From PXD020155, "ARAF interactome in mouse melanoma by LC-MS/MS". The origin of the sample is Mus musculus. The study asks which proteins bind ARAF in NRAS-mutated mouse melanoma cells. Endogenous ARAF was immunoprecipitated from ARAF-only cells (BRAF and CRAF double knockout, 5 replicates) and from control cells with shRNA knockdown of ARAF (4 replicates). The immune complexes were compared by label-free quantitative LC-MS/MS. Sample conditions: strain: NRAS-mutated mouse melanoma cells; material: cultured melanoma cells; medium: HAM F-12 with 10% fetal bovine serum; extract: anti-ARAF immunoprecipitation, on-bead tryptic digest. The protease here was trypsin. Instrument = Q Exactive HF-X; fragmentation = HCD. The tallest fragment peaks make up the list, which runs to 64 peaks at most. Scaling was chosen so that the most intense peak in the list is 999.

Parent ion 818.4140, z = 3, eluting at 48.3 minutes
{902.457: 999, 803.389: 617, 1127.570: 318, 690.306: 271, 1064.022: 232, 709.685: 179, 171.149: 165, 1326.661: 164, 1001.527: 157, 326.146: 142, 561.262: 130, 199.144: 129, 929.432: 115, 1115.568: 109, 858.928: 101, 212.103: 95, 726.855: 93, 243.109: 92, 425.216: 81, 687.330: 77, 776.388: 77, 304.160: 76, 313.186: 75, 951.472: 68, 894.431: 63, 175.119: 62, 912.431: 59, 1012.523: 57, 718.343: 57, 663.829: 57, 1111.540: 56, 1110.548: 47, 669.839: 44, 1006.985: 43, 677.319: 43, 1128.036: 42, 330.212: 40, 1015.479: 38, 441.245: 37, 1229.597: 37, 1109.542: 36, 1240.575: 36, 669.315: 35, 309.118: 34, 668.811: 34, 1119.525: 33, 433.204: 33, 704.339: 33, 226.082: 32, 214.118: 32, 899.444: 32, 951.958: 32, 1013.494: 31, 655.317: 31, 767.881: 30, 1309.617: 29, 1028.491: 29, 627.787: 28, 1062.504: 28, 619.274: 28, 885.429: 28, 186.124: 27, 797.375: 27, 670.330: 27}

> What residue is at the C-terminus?
Arginine [R].

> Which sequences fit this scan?
VVNQGTGKDLDPNNVVIEQEER [confident, 99%]

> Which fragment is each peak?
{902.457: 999 [y7], 803.389: 617 [y6], 1127.570: 318 [b11], 690.306: 271 [y5], 1064.022: 232 [n/a], 709.685: 179 [n/a], 171.149: 165 [a2], 1326.661: 164 [y11], 1001.527: 157 [y8], 326.146: 142 [int PNN], 561.262: 130 [y4], 199.144: 129 [b2], 929.432: 115 [n/a], 1115.568: 109 [y9], 858.928: 101 [n/a], 212.103: 95 [int PN], 726.855: 93 [b14 2+], 243.109: 92 [int NQ], 425.216: 81 [int PNNV], 687.330: 77 [n/a], 776.388: 77 [b15 2+], 304.160: 76 [y2], 313.186: 75 [b3], 951.472: 68 [n/a], 894.431: 63 [n/a], 175.119: 62 [y1], 912.431: 59 [n/a], 1012.523: 57 [n/a], 718.343: 57 [b14-NH3 2+], 663.829: 57 [y11 2+], 1111.540: 56 [n/a], 1110.548: 47 [b11-NH3], 669.839: 44 [b13 2+], 1006.985: 43 [y18 2+], 677.319: 43 [n/a], 1128.036: 42 [y20 2+], 330.212: 40 [n/a], 1015.479: 38 [n/a], 441.245: 37 [b4], 1229.597: 37 [y10], 1109.542: 36 [b11-H2O], 1240.575: 36 [n/a], 669.315: 35 [n/a], 309.118: 34 [n/a], 668.811: 34 [n/a], 1119.525: 33 [y20-NH3 2+], 433.204: 33 [y3], 704.339: 33 [n/a], 226.082: 32 [n/a], 214.118: 32 [int VN], 899.444: 32 [n/a], 951.958: 32 [n/a], 1013.494: 31 [n/a], 655.317: 31 [y11-NH3 2+], 767.881: 30 [b15-NH3 2+], 1309.617: 29 [n/a], 1028.491: 29 [n/a], 627.787: 28 [n/a], 1062.504: 28 [y19-NH3 2+], 619.274: 28 [n/a], 885.429: 28 [y7-NH3], 186.124: 27 [int GK], 797.375: 27 [n/a], 670.330: 27 [n/a]}